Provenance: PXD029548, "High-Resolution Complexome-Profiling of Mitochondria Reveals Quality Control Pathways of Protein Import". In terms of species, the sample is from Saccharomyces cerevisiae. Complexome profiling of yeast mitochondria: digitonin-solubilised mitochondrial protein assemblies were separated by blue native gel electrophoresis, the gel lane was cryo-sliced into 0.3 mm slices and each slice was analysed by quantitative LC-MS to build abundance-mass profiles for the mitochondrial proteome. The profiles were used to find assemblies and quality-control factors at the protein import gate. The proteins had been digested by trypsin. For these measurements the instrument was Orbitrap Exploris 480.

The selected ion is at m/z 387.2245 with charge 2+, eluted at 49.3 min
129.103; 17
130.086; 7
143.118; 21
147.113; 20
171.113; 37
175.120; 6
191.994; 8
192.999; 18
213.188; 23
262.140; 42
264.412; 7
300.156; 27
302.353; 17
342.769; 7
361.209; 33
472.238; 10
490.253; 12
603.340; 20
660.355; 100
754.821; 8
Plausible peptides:
1. IGLEVDK - 99%
Modifications: none | Chemical formula: C34H60N8O12 | Calculated monoisotopic mass: 772.4331 Da | Bond coverage: 6 of 6 | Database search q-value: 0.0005 | Source protein: Dihydrolipoyl dehydrogenase, mitochondrial (LPD1, P09624) | Residues: 318-324 | Species: Saccharomyces cerevisiae | Precursor neutral mass: 772.434 Da
What each peak is: 147.113 -> y_1; 262.140 -> y_2; 361.209 -> y_3; 490.253 -> y_4; 603.340 -> y_5; 660.355 -> y_6; 171.113 -> b_2; 129.103 -> y_1-H2O; 130.086 -> y_1-NH3; 472.238 -> y_4-H2O; 143.118 -> a_2; 300.156 -> int(GLE)